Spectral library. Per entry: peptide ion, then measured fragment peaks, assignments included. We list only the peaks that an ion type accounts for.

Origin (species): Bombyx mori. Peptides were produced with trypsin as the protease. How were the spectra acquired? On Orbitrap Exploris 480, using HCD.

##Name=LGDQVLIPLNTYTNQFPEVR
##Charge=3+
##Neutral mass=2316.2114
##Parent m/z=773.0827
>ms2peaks
171.113 / 11 = b2
175.120 / 48 = y1
274.188 / 40 = y2
286.141 / 20 = b3
301.115 / 19 = internal-GDQ
325.188 / 40 = internal-PLN
373.191 / 9 = internal-QFP
400.181 / 17 = internal-GDQV
414.199 / 22 = b4
426.238 / 21 = internal-PLNT
483.261 / 14 = y4-17
485.274 / 15 = a5
496.242 / 10 = b5-17
500.285 / 92 = y4
513.269 / 35 = b5
598.361 / 11 = a6
608.347 / 9 = b6-18
626.355 / 47 = b6
647.354 / 57 = y5
775.412 / 28 = y6
780.895 / 11 = y13-18(2+)
781.392 / 18 = y13-17(2+)
789.905 / 9 = y13(2+)
889.457 / 49 = y7
973.485 / 13 = y8-17
990.505 / 100 = y8
1153.565 / 40 = y9
1254.612 / 21 = y10
1351.644 / 13 = y11-17
1368.658 / 29 = y11
How sure: secure, 99%

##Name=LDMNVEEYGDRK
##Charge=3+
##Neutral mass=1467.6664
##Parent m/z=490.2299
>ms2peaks
201.124 / 50 = a2
229.118 / 44 = b2
303.215 / 26 = y2
319.668 / 8 = y5(2+)
343.162 / 6 = internal-NVE
345.161 / 11 = internal-MNV
361.119 / 38 = internal-DMN
375.185 / 6 = y6-18(2+)
439.704 / 5 = y7-18(2+)
448.710 / 5 = y7(2+)
475.265 / 44 = y4
498.244 / 13 = y8(2+)
555.271 / 16 = y9(2+)
620.784 / 11 = y10(2+)
621.294 / 12 = y5-17
638.329 / 49 = y5
669.303 / 6 = y11-18(2+)
678.299 / 15 = y11(2+)
749.359 / 14 = y6-18
767.370 / 59 = y6
878.403 / 18 = y7-18
896.412 / 100 = y7
995.488 / 36 = y8
1092.500 / 10 = y9-17
1109.526 / 23 = y9
How sure: secure, 99%

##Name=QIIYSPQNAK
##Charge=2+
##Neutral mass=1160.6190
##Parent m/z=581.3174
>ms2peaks
129.102 / 11 = y1-18
130.087 / 5 = y1-17
136.076 / 50 = immonium Y
147.113 / 10 = y1
185.093 / 3 = internal-SP
214.156 / 100 = a2
218.150 / 9 = y2
223.108 / 8 = internal-YS-28
224.140 / 41 = b2-18
225.124 / 6 = b2-17
226.119 / 14 = internal-PQ
242.151 / 35 = b2
249.161 / 10 = internal-IY-28
251.102 / 7 = internal-YS
277.156 / 6 = internal-IY
279.156 / 8 = y5(2+)
295.142 / 3 = internal-SPQ-18
313.153 / 3 = internal-SPQ
315.168 / 7 = y3-17
332.194 / 22 = y3
337.223 / 12 = b3-18
338.208 / 10 = b3-17
340.164 / 17 = internal-PQN
355.236 / 7 = b3
364.189 / 3 = internal-IYS
411.198 / 13 = internal-PQNA
427.198 / 7 = internal-SPQN
443.226 / 7 = y4-17
460.253 / 7 = y4
500.288 / 6 = b4-18
540.280 / 15 = y5-17
557.305 / 100 = y5
572.313 / 23 = prec-18(2+)
587.318 / 9 = b5-18
626.330 / 6 = y6-18
627.318 / 5 = y6-17
644.339 / 64 = y6
789.391 / 7 = y7-18
790.382 / 6 = y7-17
807.402 / 68 = y7
812.435 / 4 = b7-18
902.468 / 2 = y8-18
903.454 / 4 = y8-17
920.487 / 60 = y8
926.470 / 4 = b8-18
1033.578 / 4 = y9
How sure: secure, 99%

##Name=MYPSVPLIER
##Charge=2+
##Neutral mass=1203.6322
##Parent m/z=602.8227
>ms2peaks
136.076 / 30 = immonium Y
157.098 / 13 = internal-PS-28
158.092 / 5 = y1-17
167.082 / 28 = internal-PS-18
169.134 / 7 = internal-VP-28
175.120 / 34 = y1
183.150 / 5 = internal-PL-28
185.093 / 30 = internal-PS
197.129 / 6 = internal-VP
211.145 / 6 = internal-PL
266.151 / 19 = internal-PSV-18
267.117 / 65 = a2
284.162 / 9 = internal-PSV
295.112 / 7 = b2
314.199 / 7 = y5(2+)
324.230 / 2 = internal-PLI
363.730 / 3 = y6(2+)
455.773 / 11 = y8(2+)
530.334 / 4 = y4
610.359 / 8 = y5-17
627.384 / 100 = y5
726.454 / 13 = y6
813.486 / 33 = y7
910.538 / 89 = y8
1073.602 / 4 = y9
How sure: secure, 99%

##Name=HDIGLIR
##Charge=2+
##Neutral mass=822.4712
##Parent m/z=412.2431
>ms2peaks
88.040 / 2 = immonium D
110.072 / 100 = immonium H
112.087 / 3 = immonium R-17
143.118 / 6 = internal-IG-28
158.093 / 4 = y1-17
171.113 / 5 = internal-IG
175.119 / 23 = y1
201.124 / 2 = internal-DI-28
225.101 / 2 = a2
229.120 / 1 = internal-DI
235.083 / 2 = b2-18
253.094 / 22 = b2
271.178 / 6 = y2-17
284.199 / 2 = internal-IGL
286.142 / 5 = internal-DIG
288.204 / 5 = y2
348.167 / 4 = b3-18
366.178 / 1 = b3
399.227 / 3 = internal-DIGL
423.200 / 2 = b4
441.287 / 2 = y4-17
458.310 / 10 = y4
508.292 / 2 = a5
536.286 / 3 = b5
571.394 / 30 = y5
668.411 / 1 = y6-18
669.398 / 2 = y6-17
686.422 / 39 = y6
How sure: secure, 99%

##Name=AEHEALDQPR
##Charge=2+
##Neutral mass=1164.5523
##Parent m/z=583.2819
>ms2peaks
158.092 / 4 = y1-17
173.093 / 13 = a2
175.119 / 18 = y1
185.127 / 1 = internal-AL
201.087 / 7 = b2
239.114 / 15 = internal-EH-28
249.099 / 15 = internal-EH-18
255.146 / 14 = y2-17
267.109 / 38 = internal-EH
272.172 / 15 = y2
320.136 / 21 = b3-18
338.145 / 43 = b3
378.139 / 3 = internal-EHE-18
382.217 / 4 = y3-18
383.207 / 6 = y3-17
396.151 / 4 = internal-EHE
400.232 / 44 = y3
439.196 / 7 = b8-17(2+)
449.177 / 3 = b4-18
451.230 / 2 = internal-HEAL
467.188 / 21 = b4
474.738 / 2 = y8-17(2+)
483.245 / 95 = y8(2+)
510.232 / 3 = a5
515.259 / 19 = y4
538.222 / 12 = b5
538.760 / 5 = y9-18(2+)
547.761 / 5 = y9(2+)
574.276 / 6 = prec-18(2+)
628.342 / 26 = y5
651.307 / 4 = b6
699.380 / 92 = y6
766.343 / 6 = b7
810.409 / 9 = y7-18
828.423 / 100 = y7
894.389 / 2 = b8
965.484 / 17 = y8
1094.506 / 2 = y9
How sure: secure, 99%